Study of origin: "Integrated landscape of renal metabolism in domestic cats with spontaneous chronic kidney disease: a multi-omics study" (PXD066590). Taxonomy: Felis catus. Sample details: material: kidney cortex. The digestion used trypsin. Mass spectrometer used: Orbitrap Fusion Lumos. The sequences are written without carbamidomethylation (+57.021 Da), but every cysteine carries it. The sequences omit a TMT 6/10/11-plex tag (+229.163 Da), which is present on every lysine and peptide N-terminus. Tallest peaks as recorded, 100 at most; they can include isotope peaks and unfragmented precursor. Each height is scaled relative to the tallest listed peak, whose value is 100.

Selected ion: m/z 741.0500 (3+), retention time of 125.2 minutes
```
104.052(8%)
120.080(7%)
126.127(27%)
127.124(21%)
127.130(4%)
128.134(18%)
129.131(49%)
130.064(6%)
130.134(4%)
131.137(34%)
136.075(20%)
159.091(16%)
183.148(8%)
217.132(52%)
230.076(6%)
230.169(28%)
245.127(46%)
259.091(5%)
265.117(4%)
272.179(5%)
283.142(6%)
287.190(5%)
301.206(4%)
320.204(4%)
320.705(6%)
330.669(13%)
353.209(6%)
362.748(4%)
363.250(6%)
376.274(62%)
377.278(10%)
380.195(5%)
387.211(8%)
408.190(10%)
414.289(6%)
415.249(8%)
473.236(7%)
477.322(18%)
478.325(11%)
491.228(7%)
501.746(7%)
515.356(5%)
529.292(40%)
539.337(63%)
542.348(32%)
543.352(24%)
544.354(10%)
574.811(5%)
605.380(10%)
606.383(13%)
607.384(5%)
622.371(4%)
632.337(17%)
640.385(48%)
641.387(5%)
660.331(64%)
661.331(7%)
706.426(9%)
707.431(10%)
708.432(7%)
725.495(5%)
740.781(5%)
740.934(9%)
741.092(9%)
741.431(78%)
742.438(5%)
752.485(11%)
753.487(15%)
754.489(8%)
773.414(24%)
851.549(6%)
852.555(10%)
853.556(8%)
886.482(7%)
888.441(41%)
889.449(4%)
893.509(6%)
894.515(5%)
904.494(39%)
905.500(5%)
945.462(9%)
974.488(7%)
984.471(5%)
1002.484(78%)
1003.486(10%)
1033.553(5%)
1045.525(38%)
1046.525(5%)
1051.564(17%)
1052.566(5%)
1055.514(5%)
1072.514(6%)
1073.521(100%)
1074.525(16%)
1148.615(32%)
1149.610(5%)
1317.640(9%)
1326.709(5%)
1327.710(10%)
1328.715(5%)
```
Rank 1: GQNMLDGGAPFYTTYK
Match probability: 99%
PTMs: only the fixed ones; Monoisotopic mass: 2220.1291 Da; Backbone bonds with an ion: 14 of 15; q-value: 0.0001; Protein's organism: Felis catus; Stretches of unproven order: Y12-T13
Matched peaks: 376.274 y1 | 539.337 y2 | 640.385 y3 | 904.494 y5 | 1051.564 y6 | 1148.615 y7 | 574.811 y7²⁺ | 287.190 b1 | 415.249 b2 | 529.292 b3 | 660.331 b4 | 773.414 b5 | 888.441 b6 | 945.462 b7 | 1002.484 b8 | 1073.521 b9 | 1317.640 b11 | 622.371 y3-H2O | 886.482 y5-H2O | 1033.553 y6-H2O | 984.471 b8-H2O | 1055.514 b9-H2O | 632.337 a4 | 974.488 a8 | 1045.525 a9 | 217.132 PF-CO internal | 230.076 DGG internal | 245.127 PF internal | 265.117 YT internal | 408.190 PFY internal | 104.052 immonium M | 120.080 immonium F | 136.075 immonium Y | 230.169 whole tag | 126.127 tag reporter | 127.124 tag reporter | 127.130 tag reporter | 128.134 tag reporter | 129.131 tag reporter | 130.134 tag reporter | 131.137 tag reporter | 377.278 y1 isotope | 641.387 y3 isotope | 661.331 b4 isotope | 889.449 b6 isotope | 905.500 y5 isotope | 1003.486 b8 isotope | 1046.525 a9 isotope | 1052.566 y6 isotope | 1074.525 b9 isotope | 1149.610 y7 isotope
Likely co-fragmented peptide: ALQPIVSEEEWTQTK (3+, m/z 739.74): 414.289 b2 | 477.322 y2 | 542.348 b3 | 605.380 y3 | 706.426 y4 | 752.485 b5 | 851.549 b6